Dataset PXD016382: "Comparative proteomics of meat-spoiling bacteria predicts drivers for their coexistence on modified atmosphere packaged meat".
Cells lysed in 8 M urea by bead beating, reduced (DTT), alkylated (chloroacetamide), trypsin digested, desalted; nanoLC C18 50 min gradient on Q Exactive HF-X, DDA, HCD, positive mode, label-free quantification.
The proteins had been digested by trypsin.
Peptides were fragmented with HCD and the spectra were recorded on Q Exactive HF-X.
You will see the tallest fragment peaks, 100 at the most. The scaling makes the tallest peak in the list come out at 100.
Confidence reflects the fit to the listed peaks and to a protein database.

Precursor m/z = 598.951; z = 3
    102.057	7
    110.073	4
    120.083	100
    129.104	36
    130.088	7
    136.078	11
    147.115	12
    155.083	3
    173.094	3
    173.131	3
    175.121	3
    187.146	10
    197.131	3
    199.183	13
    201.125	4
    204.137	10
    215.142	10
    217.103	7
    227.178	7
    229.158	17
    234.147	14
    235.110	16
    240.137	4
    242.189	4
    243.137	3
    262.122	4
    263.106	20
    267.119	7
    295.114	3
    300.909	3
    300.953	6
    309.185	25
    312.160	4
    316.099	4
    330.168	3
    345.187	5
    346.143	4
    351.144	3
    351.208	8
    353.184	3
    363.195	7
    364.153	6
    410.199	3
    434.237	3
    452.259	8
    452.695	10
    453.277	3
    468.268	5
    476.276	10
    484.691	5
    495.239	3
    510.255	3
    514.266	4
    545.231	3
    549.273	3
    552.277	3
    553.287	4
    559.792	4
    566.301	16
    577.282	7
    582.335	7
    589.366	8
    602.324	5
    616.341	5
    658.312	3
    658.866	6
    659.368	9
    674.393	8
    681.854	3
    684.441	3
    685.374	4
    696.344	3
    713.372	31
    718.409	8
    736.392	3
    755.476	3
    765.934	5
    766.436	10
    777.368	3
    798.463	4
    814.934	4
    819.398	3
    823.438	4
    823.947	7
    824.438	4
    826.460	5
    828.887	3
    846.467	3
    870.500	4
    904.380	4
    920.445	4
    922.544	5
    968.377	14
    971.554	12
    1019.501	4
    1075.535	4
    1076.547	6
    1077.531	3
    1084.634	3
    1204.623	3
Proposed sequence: M[+15.9949]FEKEDGDIFNTFGK picked at isotope +1, 90% / [-17.0265]-QGM[+15.9949]TM[+15.9949]IVVTHEMGFAK, 5%
Modifications: oxidation on M1
Elemental formula: C80H116N18O27S
Explained intensity: 38%
Observed mass: 1793.831 Da (M+1 peak)
Explained peaks for the first candidate: 147.12 (y1), 204.14 (y2), 351.21 (y3), 452.26 (y4), 566.30 (y5), 713.37 (y6), 826.46 (y7), 295.11 (b2), 968.38 (b8), 484.69 (b8^2), 129.10 (y1-H2O), 130.09 (y1-NH3), 549.27 (y5-NH3), 696.34 (y6-NH3), 904.38 (b8-CH4SO), 267.12 (a2), 577.28 (parent-CH4SO^3), 102.06 (imm. E), 120.08 (imm. F)
Probably mixed in: FDTILKDNGAEIIESK (3+), giving 234.15 (y2), 263.11 (b2), 363.20 (y3), 364.15 (b3), 476.28 (y4), 589.37 (y5), 718.41 (y6), 846.47 (y8), 1075.54 (y10)